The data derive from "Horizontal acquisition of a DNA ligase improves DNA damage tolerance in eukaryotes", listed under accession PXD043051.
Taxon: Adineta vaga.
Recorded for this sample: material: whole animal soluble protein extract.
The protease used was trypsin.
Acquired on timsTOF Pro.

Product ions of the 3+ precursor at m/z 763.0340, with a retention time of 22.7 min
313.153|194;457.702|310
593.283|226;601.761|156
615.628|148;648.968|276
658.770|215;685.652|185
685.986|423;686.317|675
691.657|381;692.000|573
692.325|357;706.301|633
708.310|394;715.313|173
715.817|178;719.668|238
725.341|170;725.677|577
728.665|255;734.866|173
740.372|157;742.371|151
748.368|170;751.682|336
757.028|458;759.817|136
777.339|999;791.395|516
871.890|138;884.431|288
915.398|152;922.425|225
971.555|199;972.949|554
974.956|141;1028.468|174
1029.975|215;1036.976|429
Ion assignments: 706.301 (y6), 777.339 (y7), 457.702 (y8 2+), 658.770 (y12 2+), 715.313 (y13 2+), 922.425 (y16 2+), 972.949 (y17 2+), 648.968 (y17 3+), 1036.976 (y18 2+), 691.657 (y18 3+), 725.341 (y19 3+), 971.555 (b8), 791.395 (b14 2+), 884.431 (b16 2+), 1028.468 (y18-NH3 2+), 757.028 (precursor-H2O 3+), 715.817 (y13 2+ iso1)
Sequence: LTQTTQK[Carbamidomethyl]LDEASHAADESER (confidence 70%)
Neutral mass: 2286.080 Da